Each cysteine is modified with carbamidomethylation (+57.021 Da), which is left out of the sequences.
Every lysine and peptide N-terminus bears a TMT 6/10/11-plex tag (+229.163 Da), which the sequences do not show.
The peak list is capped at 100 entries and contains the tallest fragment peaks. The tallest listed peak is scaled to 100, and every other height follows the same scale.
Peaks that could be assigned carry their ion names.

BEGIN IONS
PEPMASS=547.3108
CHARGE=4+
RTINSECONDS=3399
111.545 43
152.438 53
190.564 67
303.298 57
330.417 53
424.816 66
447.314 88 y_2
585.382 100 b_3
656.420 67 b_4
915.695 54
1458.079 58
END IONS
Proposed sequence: LLEALDEM[+15.9949]LTHDIAK, probability 60%
Neutral mass: 2185.214 Da

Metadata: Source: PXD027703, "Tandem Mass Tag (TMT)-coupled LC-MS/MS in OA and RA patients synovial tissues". The sample was obtained from Homo sapiens. Quantitative proteomics comparing synovial tissue from rheumatoid arthritis and osteoarthritis patients undergoing joint replacement. Patient samples were pooled into three groups per disease, TMT-labelled, combined into one multiplex and fractionated by high pH reversed phase; each run is one fraction of the mixed sample. Sample details: run type: fraction series; material: synovial tissue; mixed groups: rheumatoid arthritis pools and osteoarthritis pools; extract: high pH reversed-phase peptide fraction. Digestion enzyme: trypsin. Fragment spectra were generated by HCD and measured on Q Exactive.